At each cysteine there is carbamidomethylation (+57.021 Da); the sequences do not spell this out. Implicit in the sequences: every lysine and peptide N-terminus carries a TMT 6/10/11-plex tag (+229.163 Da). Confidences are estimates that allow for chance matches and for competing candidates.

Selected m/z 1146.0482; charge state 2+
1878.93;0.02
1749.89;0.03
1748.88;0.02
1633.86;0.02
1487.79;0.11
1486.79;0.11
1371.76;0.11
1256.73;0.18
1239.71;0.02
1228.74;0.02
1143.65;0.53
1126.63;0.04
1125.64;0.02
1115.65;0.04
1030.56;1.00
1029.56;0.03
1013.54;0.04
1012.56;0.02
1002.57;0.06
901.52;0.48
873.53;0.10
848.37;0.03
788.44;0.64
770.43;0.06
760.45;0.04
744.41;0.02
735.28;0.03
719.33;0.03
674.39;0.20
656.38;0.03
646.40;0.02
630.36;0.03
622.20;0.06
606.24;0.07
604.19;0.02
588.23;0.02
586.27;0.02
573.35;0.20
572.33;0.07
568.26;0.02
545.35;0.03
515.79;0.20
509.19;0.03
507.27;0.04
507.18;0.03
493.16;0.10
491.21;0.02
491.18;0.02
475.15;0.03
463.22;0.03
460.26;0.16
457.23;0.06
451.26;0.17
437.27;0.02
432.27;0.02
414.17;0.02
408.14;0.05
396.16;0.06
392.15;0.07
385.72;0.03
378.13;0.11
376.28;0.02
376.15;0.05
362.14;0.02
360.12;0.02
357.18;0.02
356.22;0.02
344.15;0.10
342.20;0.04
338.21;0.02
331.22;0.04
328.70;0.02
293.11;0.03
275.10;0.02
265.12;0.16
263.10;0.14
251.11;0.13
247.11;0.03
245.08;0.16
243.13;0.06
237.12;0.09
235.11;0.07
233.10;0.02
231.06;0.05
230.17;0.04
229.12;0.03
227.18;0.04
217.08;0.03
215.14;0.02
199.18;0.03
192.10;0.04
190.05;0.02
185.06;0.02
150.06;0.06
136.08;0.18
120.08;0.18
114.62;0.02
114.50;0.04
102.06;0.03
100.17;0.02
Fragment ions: 150.06 [y1 +M] | 251.11 [y2 +T] | 414.17 [y3 +Y] | 331.22 [b1 +T] | 460.26 [b2 +E] | 573.35 [b3 +L] | 674.39 [b4 +T] | 788.44 [b5 +N] | 901.52 [b6 +I] | 1030.56 [b7 +E] | 1143.65 [b8 +L] | 1256.73 [b9 +L] | 1371.76 [b10 +D] | 1486.79 [b11 +D] | 1633.86 [b12 +F] | 1748.88 [b13 +D] | 233.10 [y2-18] | 396.16 [y3-18] | 656.38 [b4-18] | 770.43 [b5-18] | 1012.56 [b7-18] | 1013.54 [b7-17] | 1125.64 [b8-18] | 1126.63 [b8-17] | 1239.71 [b9-17] | 432.27 [a2] | 545.35 [a3] | 646.40 [a4] | 760.45 [a5] | 873.53 [a6] | 1002.57 [a7] | 1115.65 [a8] | 1228.74 [a9] | 199.18 [int. LL-28] | 215.14 [int. LT] | 217.08 [int. DE-28] | 227.18 [int. LL] | 229.12 [int. LD] | 231.06 [int. DD] | 235.11 [int. DF-28] | 237.12 [int. YT-28] | 243.13 [int. EL] | 245.08 [int. DE] | 247.11 [int. YT-18] | 263.10 [int. DF] | 265.12 [int. YT] | 275.10 [int. EY-18] | 293.11 [int. EY] | 338.21 [int. IEL-18] | 342.20 [int. LLD] | 344.15 [int. LDD] | 356.22 [int. IEL] | 357.18 [int. NIE] | 378.13 [int. DDF] | 392.15 [int. FDE] | 408.14 [int. DEY] | 457.23 [int. LLDD] | 491.21 [int. LDDF] | 493.16 [int. DDFD] | 507.18 [int. DFDE] | 509.19 [int. DEYT] | 102.06 [immonium E] | 120.08 [immonium F] | 136.08 [immonium Y] | 230.17 [intact tag] | 1487.79 [b11 13C] | 1749.89 [b13 13C]
Putative IDs:
1. TELTNIELLDDFDEYTM 99%
Modifications: only the fixed ones
Calculated mass: 2290.0766 Da
Backbone bonds with an ion: 16 of 16
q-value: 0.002
Organism: Mus musculus
Neutral mass: 2290.082 Da
Residues the ladder does not order: none

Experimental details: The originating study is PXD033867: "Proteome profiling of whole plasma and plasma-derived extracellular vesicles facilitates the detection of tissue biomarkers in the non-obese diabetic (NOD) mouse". Source species: Mus musculus. Digestion protease: trypsin. These are HCD spectra acquired on Q Exactive HF.